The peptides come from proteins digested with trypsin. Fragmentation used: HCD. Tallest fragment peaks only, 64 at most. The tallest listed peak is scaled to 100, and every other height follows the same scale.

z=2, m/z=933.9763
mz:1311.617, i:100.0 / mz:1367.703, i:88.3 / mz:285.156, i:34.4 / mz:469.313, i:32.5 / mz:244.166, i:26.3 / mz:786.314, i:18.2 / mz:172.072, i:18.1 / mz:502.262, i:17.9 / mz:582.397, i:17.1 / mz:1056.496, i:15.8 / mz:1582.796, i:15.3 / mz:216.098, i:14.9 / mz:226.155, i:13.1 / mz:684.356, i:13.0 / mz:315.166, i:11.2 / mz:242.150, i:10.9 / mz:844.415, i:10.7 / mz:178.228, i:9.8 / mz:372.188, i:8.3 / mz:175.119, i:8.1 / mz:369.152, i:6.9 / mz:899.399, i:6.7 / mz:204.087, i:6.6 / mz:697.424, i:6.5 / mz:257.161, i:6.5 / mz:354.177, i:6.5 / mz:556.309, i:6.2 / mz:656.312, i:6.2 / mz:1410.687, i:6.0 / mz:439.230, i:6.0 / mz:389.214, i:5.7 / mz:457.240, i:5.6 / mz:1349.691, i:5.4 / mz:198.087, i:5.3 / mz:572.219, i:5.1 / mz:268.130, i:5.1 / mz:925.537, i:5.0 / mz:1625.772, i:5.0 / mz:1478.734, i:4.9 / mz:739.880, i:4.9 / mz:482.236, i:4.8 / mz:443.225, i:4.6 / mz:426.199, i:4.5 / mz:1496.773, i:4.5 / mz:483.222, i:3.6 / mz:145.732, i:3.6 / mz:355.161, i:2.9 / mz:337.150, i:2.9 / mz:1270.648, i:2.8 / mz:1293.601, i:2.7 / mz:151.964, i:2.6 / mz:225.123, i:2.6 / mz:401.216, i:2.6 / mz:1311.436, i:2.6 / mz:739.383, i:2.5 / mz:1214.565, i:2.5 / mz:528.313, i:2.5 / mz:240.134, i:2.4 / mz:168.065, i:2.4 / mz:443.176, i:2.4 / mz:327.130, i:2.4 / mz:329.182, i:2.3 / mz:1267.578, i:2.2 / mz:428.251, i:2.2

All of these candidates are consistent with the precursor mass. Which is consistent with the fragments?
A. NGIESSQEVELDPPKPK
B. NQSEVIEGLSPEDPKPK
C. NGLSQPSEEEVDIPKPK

NGLSQPSEEEVDIPKPK, option C. b and y ions matched: 5 for A, 2 for B and 12 for C.

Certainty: very high
Labelled peaks:
244.166  y_2
469.313  y_4
582.397  y_5
697.424  y_6
925.537  y_8
1270.648  y_11
1367.703  y_12
684.356  y_12^2+
1582.796  y_14
172.072  b_2
285.156  b_3
372.188  b_4
226.155  y_2-H2O
1349.691  y_12-H2O
1478.734  y_13-NH3
739.383  y_13-H2O^2+
268.130  b_3-NH3
354.177  b_4-H2O
355.161  b_4-NH3
482.236  b_5-H2O
483.222  b_5-NH3
257.161  a_3
198.087  int SQ-H2O
216.098  int SQ
329.182  int LSQ
443.176  int PSEE
572.219  int PSEEE